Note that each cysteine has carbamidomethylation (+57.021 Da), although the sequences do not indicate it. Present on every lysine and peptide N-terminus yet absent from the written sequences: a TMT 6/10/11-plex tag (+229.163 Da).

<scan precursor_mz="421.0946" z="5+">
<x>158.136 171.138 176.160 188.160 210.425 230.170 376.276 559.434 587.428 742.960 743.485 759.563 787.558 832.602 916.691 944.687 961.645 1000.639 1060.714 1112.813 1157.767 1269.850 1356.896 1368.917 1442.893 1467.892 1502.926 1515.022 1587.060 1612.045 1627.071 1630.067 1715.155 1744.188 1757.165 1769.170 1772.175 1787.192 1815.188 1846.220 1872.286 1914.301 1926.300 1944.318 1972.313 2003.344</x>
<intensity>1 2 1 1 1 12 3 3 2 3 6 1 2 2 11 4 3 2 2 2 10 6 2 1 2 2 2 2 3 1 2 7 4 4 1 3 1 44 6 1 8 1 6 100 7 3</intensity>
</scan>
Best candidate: KKPVEVKK
Probability: 99%
Also possible: none in contention
Error: -0.3 ppm | Share of listed intensity explained: 21% | Bond coverage: 7 of 7 | Protein: FACT complex subunit SSRP1 (SSRP1, Q08945) | Residues: 533-540 | Organism: Homo sapiens | Observed mass: 2100.437 Da | Stretches of unproven order: none
Ion assignments: 376.276 is y1; 832.602 is y3; 961.645 is y4; 1060.714 is y5; 1157.767 is y6; 1515.022 is y7; 587.428 is b1; 944.687 is b2; 1269.850 is b5; 1368.917 is b6; 559.434 is a1; 916.691 is a2; 230.170 is tag ion

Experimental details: In terms of species, the sample is from Homo sapiens. Sorted SFTPCtdTomato+ iAEC2s on day 113; guanidinium lysis, trypsin digestion, TMT-11plex labelling, high-pH reverse-phase fractionation into 12 fractions, Fe-NTA phosphopeptide enrichment; nanoLC-MS/MS on Q Exactive HF-X with HCD. Digestion protease: trypsin. Note that the instrument was Q Exactive HF-X. Fragment peaks have been charge-reduced to 1+ wherever their charge could be determined.